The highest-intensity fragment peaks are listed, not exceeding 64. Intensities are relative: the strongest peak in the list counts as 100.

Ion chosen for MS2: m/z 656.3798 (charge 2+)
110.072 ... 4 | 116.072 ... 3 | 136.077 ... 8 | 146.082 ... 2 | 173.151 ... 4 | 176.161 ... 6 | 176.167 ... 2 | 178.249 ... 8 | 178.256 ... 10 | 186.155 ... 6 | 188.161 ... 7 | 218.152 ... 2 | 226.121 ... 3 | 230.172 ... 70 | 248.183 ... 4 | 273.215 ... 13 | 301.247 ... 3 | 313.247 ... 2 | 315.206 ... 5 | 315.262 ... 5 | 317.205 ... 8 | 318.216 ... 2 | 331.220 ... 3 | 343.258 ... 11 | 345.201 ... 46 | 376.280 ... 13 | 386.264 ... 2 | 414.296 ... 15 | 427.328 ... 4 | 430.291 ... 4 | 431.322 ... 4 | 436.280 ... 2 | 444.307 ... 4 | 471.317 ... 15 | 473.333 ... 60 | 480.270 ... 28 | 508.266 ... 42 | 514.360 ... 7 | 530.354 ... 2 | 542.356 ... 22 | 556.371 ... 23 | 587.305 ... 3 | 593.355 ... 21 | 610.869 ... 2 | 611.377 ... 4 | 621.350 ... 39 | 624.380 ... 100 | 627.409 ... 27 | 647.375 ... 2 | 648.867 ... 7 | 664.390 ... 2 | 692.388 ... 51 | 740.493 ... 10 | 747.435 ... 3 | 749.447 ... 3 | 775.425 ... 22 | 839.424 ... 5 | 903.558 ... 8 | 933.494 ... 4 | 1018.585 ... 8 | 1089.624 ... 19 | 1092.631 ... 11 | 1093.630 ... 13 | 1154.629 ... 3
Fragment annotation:
376.280	y1
473.333	y2
345.201	b1
508.266	b2
621.350	b3
692.388	b4
839.424	b5
556.371	y3-CH4SO
627.409	y4-CH4SO
740.493	y5-CH4SO
903.558	y6-CH4SO
775.425	b5-CH4SO
317.205	a1
480.270	a2
593.355	a3
664.390	a4
624.380	precursor-CH4SO++
647.375	precursor-H2O++
136.077	immonium Y
230.172	intact tag
Match: [+229.1629]-DYIAM[+15.9949]PK[+229.1629]
Confidence: almost certain
Formula: C54[13C]8H100N10[15N]2O16S
Monoisotopic mass: 1310.7310 Da
Explained intensity: 69%
Bonds covered: 6 of 6
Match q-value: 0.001
Protein's organism: Desulfitobacterium hafniense
Observed mass: 1310.745 Da
Residues whose order the peaks leave open: none

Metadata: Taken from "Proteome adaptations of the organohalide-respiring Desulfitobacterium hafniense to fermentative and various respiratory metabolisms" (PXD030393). Species sampled: Desulfitobacterium hafniense DCB-2. Conditions of this sample: strain: DCB-2; material: cells; extract: OFF-Gel peptide fraction; fraction: 06. Protease used: trypsin. These are HCD spectra acquired on Orbitrap Fusion Lumos.